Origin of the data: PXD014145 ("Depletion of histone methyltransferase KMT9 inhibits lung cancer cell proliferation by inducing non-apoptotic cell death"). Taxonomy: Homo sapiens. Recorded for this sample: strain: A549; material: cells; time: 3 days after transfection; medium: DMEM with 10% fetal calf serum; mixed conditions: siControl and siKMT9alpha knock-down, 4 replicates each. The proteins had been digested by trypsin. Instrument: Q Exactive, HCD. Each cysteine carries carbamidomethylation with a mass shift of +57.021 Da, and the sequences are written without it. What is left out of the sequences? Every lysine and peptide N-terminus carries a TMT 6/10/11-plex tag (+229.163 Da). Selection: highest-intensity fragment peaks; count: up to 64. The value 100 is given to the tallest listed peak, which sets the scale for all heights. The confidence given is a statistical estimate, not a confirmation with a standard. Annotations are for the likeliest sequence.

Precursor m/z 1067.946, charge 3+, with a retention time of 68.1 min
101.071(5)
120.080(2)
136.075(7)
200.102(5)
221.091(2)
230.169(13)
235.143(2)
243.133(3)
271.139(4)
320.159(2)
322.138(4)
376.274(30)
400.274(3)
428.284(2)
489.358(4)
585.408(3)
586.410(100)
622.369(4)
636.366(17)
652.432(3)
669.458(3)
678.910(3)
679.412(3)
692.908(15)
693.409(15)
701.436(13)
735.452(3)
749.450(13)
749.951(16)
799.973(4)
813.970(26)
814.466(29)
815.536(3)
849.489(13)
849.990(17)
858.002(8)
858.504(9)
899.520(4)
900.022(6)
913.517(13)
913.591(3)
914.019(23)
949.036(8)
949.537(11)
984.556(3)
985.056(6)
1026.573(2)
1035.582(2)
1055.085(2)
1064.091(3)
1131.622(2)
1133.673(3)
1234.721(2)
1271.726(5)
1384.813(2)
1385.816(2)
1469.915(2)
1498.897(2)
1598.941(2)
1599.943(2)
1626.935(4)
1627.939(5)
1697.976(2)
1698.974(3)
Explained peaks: immonium Q at 101.071, immonium F at 120.080, immonium Y at 136.075, AQ internal at 200.102, GY internal at 221.091, whole tag at 230.169, EL internal at 243.133, AQA internal at 271.139, TAF internal at 320.159, TGY internal at 322.138, y1 at 376.274, b2 at 400.274, y2 at 489.358, y3 at 586.410, b10++ at 636.366, b4-NH3 at 652.432, b4 at 669.458, b11++ at 692.908, b11++ iso1 at 693.409, y4 at 701.436, b12++ at 749.450, b12++ iso1 at 749.951, b13++ at 813.970, b13++ iso1 at 814.466, b14++ at 849.489, b14++ iso1 at 849.990, b15++ at 913.517, y6 at 913.591, b15++ iso1 at 914.019, b16++ at 949.036, b16++ iso1 at 949.537, b17++ at 984.556, b17++ iso1 at 985.056, b18-NH3++ at 1026.573, b19-NH3++ at 1055.085, y8 at 1133.673, y9 at 1234.721, b10 at 1271.726, b11 at 1384.813, b11 iso1 at 1385.816, a13 at 1598.941, a13 iso1 at 1599.943, b13 at 1626.935, b13 iso1 at 1627.939, b14 at 1697.976, b14 iso1 at 1698.974
First choice: GIIRPGTAFELLEAQAATGYVIDPIK
Reliability: confident
Runners-up: none close
PTMs: only the fixed ones | Molecular formula: C142[13C]8H243N33[15N]2O41 | Theoretical neutral mass: 3200.8215 Da | Intensity explained: 88% | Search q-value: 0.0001 | From protein: Plectin (PLEC, Q15149) | Residues: 4093-4118 | Measured neutral mass: 3200.816 Da